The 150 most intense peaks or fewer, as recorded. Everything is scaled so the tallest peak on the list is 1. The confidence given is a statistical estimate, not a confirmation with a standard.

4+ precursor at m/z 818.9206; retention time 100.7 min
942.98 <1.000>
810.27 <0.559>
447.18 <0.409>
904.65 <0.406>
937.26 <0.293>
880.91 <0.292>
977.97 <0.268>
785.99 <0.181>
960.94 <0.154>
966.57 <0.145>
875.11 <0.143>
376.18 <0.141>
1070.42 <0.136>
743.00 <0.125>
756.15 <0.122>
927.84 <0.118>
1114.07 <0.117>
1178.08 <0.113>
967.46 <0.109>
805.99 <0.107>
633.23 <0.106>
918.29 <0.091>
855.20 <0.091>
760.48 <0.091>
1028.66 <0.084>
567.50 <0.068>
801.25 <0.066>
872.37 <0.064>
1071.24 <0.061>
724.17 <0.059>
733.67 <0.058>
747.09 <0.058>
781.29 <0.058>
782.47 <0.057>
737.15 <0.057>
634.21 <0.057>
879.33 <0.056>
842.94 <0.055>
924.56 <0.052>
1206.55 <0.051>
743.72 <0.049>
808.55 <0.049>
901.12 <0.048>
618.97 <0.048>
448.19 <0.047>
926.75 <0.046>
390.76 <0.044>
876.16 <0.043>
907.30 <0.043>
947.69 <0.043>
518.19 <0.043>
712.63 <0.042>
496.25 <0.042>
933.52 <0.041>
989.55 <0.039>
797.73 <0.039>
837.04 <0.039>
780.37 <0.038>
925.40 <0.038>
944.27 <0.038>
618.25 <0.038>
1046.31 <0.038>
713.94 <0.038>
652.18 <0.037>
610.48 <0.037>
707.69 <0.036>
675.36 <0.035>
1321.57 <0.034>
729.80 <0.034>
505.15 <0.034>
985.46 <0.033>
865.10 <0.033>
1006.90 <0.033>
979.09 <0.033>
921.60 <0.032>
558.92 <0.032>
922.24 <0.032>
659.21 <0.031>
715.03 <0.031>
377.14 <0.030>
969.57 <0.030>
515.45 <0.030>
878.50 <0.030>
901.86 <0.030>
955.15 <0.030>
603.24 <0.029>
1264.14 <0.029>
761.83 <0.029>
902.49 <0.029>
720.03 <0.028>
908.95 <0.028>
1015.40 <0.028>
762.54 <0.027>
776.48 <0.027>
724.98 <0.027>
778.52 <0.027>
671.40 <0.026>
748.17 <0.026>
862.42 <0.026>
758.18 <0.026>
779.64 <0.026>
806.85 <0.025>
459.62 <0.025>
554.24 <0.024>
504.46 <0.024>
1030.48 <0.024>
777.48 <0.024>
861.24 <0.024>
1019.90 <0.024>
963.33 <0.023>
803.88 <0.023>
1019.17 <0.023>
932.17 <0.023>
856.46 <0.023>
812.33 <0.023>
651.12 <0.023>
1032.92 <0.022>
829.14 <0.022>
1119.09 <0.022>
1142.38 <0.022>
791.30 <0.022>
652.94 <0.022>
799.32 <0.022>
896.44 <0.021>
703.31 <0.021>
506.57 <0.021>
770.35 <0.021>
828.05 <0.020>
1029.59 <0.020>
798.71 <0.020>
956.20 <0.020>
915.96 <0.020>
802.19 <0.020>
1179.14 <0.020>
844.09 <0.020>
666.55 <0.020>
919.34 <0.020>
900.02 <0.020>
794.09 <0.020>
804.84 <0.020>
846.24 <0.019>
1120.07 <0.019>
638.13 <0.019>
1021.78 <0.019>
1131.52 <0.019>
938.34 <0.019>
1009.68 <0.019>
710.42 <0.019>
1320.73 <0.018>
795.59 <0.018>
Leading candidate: no peptide assigned
Observed mass: 3271.653 Da

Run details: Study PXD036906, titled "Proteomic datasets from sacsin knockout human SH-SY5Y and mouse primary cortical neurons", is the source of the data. The biological source of the sample is Mus musculus. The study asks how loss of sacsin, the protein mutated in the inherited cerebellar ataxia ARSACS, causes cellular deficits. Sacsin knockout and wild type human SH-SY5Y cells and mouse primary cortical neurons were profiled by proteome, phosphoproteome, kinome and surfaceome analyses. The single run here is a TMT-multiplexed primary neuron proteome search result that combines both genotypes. Proteolytic enzyme: trypsin. Spectra were acquired by CID fragmentation. Low-resolution MS/MS; allow 0.5 m/z on fragment masses.